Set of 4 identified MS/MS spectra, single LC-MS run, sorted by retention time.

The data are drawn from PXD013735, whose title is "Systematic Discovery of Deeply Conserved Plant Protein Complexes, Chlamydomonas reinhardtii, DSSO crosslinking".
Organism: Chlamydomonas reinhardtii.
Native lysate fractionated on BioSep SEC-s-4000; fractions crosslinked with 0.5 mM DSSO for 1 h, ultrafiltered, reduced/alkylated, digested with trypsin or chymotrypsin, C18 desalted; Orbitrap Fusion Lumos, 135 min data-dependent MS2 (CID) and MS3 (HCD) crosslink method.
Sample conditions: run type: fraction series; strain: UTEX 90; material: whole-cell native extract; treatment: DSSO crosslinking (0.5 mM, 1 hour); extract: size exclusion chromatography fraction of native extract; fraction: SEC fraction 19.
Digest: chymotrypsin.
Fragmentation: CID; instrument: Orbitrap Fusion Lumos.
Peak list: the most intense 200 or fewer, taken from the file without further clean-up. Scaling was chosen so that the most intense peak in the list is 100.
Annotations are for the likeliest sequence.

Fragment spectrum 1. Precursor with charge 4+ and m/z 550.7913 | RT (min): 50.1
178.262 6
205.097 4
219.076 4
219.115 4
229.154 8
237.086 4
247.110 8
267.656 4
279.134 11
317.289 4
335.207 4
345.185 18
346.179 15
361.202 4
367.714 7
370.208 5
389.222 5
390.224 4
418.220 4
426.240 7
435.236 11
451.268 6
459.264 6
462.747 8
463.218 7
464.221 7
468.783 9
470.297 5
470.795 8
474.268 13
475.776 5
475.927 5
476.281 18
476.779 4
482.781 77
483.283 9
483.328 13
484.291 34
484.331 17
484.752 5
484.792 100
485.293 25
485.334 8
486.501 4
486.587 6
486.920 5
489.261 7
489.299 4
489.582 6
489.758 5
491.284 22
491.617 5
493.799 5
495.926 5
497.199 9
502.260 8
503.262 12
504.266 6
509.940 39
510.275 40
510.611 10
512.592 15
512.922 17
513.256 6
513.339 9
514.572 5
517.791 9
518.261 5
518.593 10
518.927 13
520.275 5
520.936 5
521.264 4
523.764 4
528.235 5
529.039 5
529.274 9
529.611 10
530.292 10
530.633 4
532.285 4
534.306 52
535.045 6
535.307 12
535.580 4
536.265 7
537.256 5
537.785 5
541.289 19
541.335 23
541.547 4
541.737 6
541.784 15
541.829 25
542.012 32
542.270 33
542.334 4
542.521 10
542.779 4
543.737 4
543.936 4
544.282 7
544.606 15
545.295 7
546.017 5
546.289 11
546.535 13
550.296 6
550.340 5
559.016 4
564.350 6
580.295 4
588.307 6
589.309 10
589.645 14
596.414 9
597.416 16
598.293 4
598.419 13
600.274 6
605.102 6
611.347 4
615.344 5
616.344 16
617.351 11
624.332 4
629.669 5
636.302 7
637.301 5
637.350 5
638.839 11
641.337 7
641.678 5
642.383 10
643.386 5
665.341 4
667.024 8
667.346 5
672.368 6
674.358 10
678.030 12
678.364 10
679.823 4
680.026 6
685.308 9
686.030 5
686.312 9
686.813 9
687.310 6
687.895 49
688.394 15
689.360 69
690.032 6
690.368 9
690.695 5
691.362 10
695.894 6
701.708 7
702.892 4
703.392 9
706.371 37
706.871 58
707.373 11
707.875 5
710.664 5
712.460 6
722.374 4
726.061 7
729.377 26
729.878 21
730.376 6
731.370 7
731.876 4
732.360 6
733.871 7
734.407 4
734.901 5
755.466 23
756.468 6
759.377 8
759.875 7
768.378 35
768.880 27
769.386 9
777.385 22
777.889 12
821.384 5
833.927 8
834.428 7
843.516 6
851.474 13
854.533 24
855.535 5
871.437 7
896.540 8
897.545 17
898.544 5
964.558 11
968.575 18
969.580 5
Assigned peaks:
y4++ 267.656
y2 279.134
b7-H2O++ 361.202
y6++ 367.714
b7++ 370.208
b8-H2O++ 418.220
y3 435.236
b9++ 462.747
b10-H2O++ 489.261
b14+++ 489.582
b10-H2O++ iso1 489.758
b15+++ 518.593
b15+++ iso1 518.927
y4 534.306
y4 iso1 535.307
parent-H2O++++ 546.289
parent-NH3++++ 546.535
b17+++ 589.309
b17+++ iso1 589.645
y11++ 638.839
b18+++ 641.337
y12++ 674.358
b7-NH3 722.374
y13++ 731.370
y13++ iso1 731.876
b14++ 733.871
b15-H2O++ 768.378
b15-H2O++ iso1 768.880
b15-H2O++ iso2 769.386
b15++ 777.385
b15++ iso1 777.889
b16++ 833.927
b16++ iso1 834.428
Best candidate: VRVPEGTNAARGEESLVRM(ox)L (confidence 90%)
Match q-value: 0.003
Precursor neutral mass: 2199.136 Da

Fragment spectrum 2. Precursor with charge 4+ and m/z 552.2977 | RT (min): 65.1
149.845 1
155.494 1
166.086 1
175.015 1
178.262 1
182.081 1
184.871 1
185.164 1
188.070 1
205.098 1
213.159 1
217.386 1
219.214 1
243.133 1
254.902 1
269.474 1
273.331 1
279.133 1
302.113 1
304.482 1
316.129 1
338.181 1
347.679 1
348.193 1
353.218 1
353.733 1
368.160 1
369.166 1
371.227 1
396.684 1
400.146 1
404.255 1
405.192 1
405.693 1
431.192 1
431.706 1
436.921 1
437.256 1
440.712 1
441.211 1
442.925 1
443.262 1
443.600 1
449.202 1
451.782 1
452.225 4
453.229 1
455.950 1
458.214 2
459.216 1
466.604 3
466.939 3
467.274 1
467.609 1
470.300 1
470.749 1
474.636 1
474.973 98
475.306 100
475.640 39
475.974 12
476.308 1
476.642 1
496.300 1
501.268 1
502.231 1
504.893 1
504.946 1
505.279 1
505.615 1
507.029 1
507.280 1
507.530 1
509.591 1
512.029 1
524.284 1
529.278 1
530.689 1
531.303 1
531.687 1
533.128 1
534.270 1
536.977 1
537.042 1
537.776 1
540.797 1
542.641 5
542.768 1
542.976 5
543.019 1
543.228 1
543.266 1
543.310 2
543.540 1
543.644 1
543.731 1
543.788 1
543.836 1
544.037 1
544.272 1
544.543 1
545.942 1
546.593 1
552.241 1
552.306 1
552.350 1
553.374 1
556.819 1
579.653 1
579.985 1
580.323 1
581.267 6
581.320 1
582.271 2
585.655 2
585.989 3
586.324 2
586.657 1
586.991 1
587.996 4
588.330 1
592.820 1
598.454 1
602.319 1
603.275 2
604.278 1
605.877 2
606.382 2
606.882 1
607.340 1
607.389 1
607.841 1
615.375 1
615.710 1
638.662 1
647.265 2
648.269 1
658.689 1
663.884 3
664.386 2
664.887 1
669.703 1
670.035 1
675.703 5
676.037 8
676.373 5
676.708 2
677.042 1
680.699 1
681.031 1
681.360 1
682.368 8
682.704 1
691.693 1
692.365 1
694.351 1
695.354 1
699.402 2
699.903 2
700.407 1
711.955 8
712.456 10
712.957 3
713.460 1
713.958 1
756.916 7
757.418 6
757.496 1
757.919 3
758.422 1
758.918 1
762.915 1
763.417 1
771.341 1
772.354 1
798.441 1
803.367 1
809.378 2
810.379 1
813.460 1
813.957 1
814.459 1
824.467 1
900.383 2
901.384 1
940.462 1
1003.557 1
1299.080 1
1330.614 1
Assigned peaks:
y1 182.081
y2 338.181
y5++ 347.679
y6++ 405.192
y6++ iso1 405.693
y7-H2O++ 431.706
y7++ 440.712
y7++ iso1 441.211
b13+++ 442.925
b13+++ iso1 443.262
b13+++ iso2 443.600
y3 452.225
y3 iso1 453.229
b14+++ 466.604
b14+++ iso1 466.939
b14+++ iso2 467.274
b14+++ iso3 467.609
b15+++ 504.946
b15+++ iso1 505.279
b15+++ iso2 505.615
b10++ 507.280
b16+++ 542.641
b16+++ iso1 542.976
b11++ 556.819
y4 581.267
y4 iso1 582.271
b17+++ 585.655
b17+++ iso1 585.989
b17+++ iso2 586.324
b17+++ iso3 586.657
b12++ 607.340
b12++ iso1 607.841
b13++ 663.884
b13++ iso1 664.386
b13++ iso2 664.887
b19+++ 675.703
b19+++ iso1 676.037
b19+++ iso2 676.373
b19+++ iso3 676.708
y5 694.351
y5 iso1 695.354
b14++ 699.402
b14++ iso1 699.903
b14++ iso2 700.407
b15++ 756.916
b15++ iso1 757.418
b15++ iso2 757.919
b15++ iso3 758.422
y6 809.378
y6 iso1 810.379
b16++ 813.460
b16++ iso1 813.957
b16++ iso2 814.459
Best candidate: KVLDKTGDGVVTLADLENRY (confidence 90%)
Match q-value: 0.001
Precursor neutral mass: 2205.162 Da

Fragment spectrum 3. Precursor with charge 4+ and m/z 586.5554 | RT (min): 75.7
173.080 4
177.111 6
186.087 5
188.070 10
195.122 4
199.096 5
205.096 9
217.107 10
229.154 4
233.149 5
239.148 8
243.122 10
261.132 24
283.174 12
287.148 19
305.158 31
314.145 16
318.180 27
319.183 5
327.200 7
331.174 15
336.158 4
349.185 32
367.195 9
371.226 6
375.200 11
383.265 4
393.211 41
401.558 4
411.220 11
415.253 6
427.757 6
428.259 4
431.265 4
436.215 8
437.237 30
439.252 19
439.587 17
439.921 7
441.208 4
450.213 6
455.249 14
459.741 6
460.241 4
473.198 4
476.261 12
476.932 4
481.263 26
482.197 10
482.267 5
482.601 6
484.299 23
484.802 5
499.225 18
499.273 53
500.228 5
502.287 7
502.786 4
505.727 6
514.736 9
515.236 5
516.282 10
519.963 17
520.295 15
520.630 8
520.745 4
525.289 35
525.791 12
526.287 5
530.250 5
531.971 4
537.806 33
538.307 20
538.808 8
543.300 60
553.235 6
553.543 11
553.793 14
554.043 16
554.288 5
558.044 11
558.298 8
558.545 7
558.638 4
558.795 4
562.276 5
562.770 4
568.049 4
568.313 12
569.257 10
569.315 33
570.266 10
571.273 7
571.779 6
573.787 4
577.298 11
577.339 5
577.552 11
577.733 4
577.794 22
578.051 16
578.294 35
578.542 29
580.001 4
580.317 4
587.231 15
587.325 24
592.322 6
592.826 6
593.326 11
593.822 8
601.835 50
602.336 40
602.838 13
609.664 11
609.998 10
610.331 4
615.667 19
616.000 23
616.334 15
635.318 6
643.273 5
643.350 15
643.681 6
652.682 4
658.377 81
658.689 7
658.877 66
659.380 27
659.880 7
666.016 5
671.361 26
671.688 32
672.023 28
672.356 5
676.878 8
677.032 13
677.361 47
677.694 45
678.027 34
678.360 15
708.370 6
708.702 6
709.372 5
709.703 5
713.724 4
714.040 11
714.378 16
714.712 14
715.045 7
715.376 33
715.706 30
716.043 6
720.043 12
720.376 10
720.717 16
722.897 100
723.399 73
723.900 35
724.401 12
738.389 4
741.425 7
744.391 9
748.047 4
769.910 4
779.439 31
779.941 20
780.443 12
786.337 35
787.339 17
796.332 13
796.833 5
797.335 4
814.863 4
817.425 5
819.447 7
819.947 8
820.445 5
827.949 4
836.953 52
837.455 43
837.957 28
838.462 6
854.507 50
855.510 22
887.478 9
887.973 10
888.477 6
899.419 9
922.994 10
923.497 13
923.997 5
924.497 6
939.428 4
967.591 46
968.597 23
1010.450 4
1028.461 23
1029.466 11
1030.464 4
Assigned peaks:
b3 186.087
b4 314.145
y10+++ 401.558
y11+++ 439.252
y11+++ iso1 439.587
y11+++ iso2 439.921
b6-NH3 482.197
b6 499.225
b6 iso1 500.228
y8++ 502.287
y8++ iso1 502.786
y13+++ 519.963
y13+++ iso1 520.295
y13+++ iso2 520.630
y9++ 537.806
y9++ iso1 538.307
y9++ iso2 538.808
b7-NH3 553.235
y20++++ 558.044
y20++++ iso1 558.298
y20++++ iso2 558.545
y20++++ iso3 558.795
y10-H2O++ 592.826
y10-NH3++ 593.326
y10-NH3++ iso1 593.822
y10++ 601.835
y10++ iso1 602.336
y10++ iso2 602.838
y16+++ 615.667
y16+++ iso1 616.000
y16+++ iso2 616.334
y11++ 658.377
y11++ iso1 658.877
y11++ iso2 659.380
y11++ iso3 659.880
y18+++ 677.361
y18+++ iso1 677.694
y18+++ iso2 678.027
y18+++ iso3 678.360
y12-NH3++ 714.378
y19+++ 720.043
y19+++ iso1 720.376
y19+++ iso2 720.717
y12++ 722.897
y12++ iso1 723.399
y12++ iso2 723.900
y12++ iso3 724.401
y13++ 779.439
y13++ iso1 779.941
y13++ iso2 780.443
b9 786.337
b9 iso1 787.339
y14-H2O++ 827.949
y14++ 836.953
y14++ iso1 837.455
y14++ iso2 837.957
y14++ iso3 838.462
y15++ 887.478
y15++ iso1 887.973
y15++ iso2 888.477
b10 899.419
y16++ 922.994
y16++ iso1 923.497
y16++ iso2 923.997
y16++ iso3 924.497
b11-H2O 1010.450
b11 1028.461
b11 iso1 1029.466
b11 iso2 1030.464
Best candidate: GGAQGQATDIEIQANEILHHKL (confidence 99%)
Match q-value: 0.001
Precursor neutral mass: 2342.192 Da

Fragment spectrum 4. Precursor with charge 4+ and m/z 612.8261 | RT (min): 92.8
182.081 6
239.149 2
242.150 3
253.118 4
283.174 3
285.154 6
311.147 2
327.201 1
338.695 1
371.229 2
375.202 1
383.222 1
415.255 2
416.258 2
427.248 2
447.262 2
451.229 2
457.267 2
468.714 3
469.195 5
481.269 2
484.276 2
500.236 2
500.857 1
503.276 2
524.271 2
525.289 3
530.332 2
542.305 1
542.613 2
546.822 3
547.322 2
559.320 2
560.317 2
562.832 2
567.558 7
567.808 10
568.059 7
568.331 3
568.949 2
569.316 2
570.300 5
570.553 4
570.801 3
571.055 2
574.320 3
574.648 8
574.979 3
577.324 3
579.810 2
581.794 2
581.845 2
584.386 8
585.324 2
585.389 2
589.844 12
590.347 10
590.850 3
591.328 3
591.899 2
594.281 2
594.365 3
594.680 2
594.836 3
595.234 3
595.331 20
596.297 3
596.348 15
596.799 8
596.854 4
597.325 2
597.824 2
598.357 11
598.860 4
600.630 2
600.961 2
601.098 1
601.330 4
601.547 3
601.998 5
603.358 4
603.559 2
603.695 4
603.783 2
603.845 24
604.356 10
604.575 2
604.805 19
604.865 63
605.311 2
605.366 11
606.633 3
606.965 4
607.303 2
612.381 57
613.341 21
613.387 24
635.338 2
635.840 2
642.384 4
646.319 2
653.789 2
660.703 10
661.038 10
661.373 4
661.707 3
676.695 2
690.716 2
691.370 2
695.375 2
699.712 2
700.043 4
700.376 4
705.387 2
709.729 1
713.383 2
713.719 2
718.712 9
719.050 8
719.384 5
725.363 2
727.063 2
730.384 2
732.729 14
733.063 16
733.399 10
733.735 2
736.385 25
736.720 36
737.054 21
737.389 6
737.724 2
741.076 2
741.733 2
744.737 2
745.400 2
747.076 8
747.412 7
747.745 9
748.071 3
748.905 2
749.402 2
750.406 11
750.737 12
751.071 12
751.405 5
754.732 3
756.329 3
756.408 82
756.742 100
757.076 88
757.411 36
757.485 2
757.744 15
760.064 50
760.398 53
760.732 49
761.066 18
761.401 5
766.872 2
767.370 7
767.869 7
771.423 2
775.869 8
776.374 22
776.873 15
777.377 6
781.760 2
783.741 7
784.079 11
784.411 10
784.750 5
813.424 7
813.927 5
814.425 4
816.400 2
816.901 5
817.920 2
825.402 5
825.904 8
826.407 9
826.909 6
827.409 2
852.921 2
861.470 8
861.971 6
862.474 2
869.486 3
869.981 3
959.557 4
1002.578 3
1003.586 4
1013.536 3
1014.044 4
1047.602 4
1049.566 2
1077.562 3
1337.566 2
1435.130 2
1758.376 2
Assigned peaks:
y1 182.081
b3 242.150
y2 253.118
int. LEK 371.229
y4 469.195
b15+++ 542.613
y20++++ 570.300
y20++++ iso1 570.553
y20++++ iso2 570.801
y20++++ iso3 571.055
b12++ 635.338
b12++ iso1 635.840
b18+++ 660.703
b18+++ iso1 661.038
b18+++ iso2 661.373
b18+++ iso3 661.707
b20+++ 732.729
b20+++ iso1 733.063
b20+++ iso2 733.399
b20+++ iso3 733.735
y19+++ 736.385
y19+++ iso1 736.720
y19+++ iso2 737.054
y19+++ iso3 737.389
b14++ 748.905
b14++ iso1 749.402
b21+++ 756.408
b21+++ iso1 756.742
b21+++ iso2 757.076
b21+++ iso3 757.411
y20+++ 760.064
y20+++ iso1 760.398
y20+++ iso2 760.732
y20+++ iso3 761.066
y21+++ 783.741
y21+++ iso1 784.079
y21+++ iso2 784.411
y21+++ iso3 784.750
b15++ 813.424
b15++ iso1 813.927
b15++ iso2 814.425
Best candidate: VAAPSKTEEEVKNLEKLISEAY (confidence 90%)
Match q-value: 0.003
Precursor neutral mass: 2447.275 Da